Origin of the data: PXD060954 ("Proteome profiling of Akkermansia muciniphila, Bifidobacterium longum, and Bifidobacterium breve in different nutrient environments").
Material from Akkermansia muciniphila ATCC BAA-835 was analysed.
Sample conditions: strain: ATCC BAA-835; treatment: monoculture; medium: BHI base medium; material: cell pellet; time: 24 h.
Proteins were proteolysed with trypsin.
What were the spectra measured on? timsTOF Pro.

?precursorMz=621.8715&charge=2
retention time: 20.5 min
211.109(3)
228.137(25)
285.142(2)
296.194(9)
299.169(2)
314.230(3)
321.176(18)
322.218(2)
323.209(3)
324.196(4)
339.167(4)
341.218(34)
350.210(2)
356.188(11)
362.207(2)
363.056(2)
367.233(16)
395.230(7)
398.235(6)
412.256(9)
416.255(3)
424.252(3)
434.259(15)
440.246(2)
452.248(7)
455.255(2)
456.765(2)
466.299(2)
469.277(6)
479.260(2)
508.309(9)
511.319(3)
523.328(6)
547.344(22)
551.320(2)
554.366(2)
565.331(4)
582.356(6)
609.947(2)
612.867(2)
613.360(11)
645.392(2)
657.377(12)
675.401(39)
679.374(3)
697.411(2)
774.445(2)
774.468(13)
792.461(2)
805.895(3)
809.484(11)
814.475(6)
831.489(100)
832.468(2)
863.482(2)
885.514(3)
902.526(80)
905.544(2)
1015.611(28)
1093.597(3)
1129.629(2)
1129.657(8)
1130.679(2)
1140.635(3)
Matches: {"LNLAGVQLLSSK": "99%"}
Backbone bonds with an ion: 9 of 11 | From protein: Enterotoxin (Amuc_0216, B2UMB0) | Species: Akkermansia muciniphila | Precursor neutral mass: 1241.728 Da | Order not shown by the fragments: S10-K12
Peak identities:
  321.176 y3 +SSK
  434.259 y4 +L
  547.344 y5 +L
  675.401 y6 +Q
  774.468 y7 +V
  831.489 y8 +G
  416.255 y8²⁺
  902.526 y9 +A
  1015.611 y10 +L
  508.309 y10²⁺
  1129.657 y11 +N
  565.331 y11²⁺
  228.137 b2 +LN
  341.218 b3 +L
  412.256 b4 +A
  469.277 b5 +G
  809.484 b8 +VQL
  814.475 y8-NH3
  211.109 b2-NH3
  323.209 b3-H2O
  395.230 b4-NH3
  452.248 b5-NH3
  551.320 b6-NH3
  679.374 b7-NH3
  792.461 b8-NH3
  905.544 b9-NH3
  612.867 p-H2O²⁺
  613.360 p-NH3²⁺
  299.169 internal NLA